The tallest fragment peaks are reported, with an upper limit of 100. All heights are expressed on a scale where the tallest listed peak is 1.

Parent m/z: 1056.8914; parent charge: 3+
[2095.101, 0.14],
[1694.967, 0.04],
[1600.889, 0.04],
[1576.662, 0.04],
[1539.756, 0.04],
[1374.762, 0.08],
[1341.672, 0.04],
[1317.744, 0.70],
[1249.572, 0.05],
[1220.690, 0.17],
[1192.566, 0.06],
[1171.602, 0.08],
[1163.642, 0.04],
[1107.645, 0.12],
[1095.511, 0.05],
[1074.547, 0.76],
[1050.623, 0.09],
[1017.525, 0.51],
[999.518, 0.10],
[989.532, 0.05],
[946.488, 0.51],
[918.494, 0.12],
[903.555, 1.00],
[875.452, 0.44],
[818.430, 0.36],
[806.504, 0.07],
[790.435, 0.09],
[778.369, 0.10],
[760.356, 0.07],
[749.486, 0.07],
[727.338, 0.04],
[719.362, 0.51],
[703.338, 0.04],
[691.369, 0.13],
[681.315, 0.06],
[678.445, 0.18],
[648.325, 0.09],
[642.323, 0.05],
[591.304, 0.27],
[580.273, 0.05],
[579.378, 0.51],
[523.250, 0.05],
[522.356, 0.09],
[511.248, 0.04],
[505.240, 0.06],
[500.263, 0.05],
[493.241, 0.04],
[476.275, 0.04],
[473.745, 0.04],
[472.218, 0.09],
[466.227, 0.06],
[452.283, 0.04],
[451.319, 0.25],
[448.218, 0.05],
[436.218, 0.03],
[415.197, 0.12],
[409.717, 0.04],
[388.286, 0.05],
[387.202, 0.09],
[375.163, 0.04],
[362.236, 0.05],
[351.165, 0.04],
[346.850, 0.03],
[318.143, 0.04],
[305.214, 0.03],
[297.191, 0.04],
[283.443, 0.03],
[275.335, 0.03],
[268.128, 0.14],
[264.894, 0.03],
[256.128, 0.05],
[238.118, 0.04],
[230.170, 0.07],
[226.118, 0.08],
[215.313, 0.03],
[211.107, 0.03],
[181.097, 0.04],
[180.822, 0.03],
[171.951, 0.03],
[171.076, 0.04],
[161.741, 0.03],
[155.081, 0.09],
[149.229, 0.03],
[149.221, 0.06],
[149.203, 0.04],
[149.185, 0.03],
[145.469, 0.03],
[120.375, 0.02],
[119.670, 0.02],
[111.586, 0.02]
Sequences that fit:
1. [+304.2071]-GNDGAVGAAGPP[+15.9949]GPTGPTGPP[+15.9949]GFPGAVGAK[+304.2071] (prob. 70%)
Neutral mass: 3167.652 Da
Assignments: 155.081 [internal-GP]; 171.076 [internal-P[+15.9949]G]; 211.107 [internal-PP[+15.9949]]; 226.118 [internal-AGP]; 238.118 [internal-GPT-H2O]; 256.128 [internal-GPT]; 268.128 [internal-GPP[+15.9949]]; 305.214 [cleaved tag]; 318.143 [internal-P[+15.9949]GF]; 362.236 [b1]; 415.197 [internal-PP[+15.9949]GF]; 451.319 [y1]; 452.283 [y7 2+]; 466.227 [internal-PP[+15.9949]GPT]; 472.218 [internal-P[+15.9949]GFPG]; 476.275 [b2]; 511.248 [internal-PTGPTG]; 522.356 [y2]; 523.250 [internal-PP[+15.9949]GPTG]; 579.378 [y3]; 591.304 [b3]; 648.325 [b4]; 678.445 [y4]; 691.369 [a5]; 719.362 [b5]; 749.486 [y5]; 790.435 [a6]; 806.504 [y6]; 818.430 [b6]; 875.452 [b7]; 903.555 [y7]; 918.494 [a8]; 946.488 [b8]; 989.532 [a9]; 1017.525 [b9]; 1050.623 [y8]; 1074.547 [b10]; 1107.645 [y9]; 1171.602 [b11]; 1220.690 [y10]; 1317.744 [y11]; 1341.672 [b13]; 1374.762 [y12]; 1539.756 [b15]; 2095.101 [y20]

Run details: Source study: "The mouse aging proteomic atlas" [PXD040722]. Species: Mus musculus. Sample details: strain: C57BL/6J; genotype: wild type; mixed in run: ages 6, 15, 24 and 30 months. Proteolysis was carried out with trypsin. Measured on Orbitrap Fusion Lumos.